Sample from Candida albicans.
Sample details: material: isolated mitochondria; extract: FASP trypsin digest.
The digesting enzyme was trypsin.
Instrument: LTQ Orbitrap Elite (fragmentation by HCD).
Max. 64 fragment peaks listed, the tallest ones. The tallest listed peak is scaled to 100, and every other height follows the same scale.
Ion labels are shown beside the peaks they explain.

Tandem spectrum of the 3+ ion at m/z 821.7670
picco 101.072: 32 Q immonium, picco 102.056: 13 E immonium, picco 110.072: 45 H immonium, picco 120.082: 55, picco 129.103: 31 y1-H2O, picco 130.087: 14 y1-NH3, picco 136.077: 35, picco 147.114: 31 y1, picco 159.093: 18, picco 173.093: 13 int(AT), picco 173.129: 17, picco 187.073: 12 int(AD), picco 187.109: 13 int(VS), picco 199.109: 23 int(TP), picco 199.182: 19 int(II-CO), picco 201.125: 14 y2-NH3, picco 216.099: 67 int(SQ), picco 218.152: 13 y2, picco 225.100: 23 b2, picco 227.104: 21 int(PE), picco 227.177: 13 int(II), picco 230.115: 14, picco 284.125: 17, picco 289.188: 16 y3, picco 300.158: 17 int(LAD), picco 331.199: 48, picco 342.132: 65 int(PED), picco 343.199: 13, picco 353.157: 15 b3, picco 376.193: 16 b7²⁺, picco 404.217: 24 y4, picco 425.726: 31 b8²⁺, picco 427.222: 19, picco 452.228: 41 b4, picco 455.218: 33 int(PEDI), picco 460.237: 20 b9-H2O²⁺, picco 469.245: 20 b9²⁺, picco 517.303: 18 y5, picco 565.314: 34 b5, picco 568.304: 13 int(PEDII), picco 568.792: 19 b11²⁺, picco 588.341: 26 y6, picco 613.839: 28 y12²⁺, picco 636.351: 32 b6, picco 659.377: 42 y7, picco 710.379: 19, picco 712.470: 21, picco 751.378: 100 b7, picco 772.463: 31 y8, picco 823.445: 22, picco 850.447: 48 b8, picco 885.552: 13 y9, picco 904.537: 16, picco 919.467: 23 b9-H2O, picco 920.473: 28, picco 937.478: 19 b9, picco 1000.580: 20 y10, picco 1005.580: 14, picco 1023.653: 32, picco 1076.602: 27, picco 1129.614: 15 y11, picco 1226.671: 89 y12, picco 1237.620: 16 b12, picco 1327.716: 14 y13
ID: HSQVLADVSQATPEDIIAAIDAAK (confidence 99%)
PTMs: none
Monoisotopic mass: 2462.2653 Da
Mass error: +5.6 ppm
Intensity explained: 76%
Bond coverage: 21 of 23
Protein: Multifunctional fusion protein (PUT2, Q5AK46)
Location: 113-136
Measured neutral mass: 2462.279 Da
Residues the ladder does not order: H1-S2, Q10-A11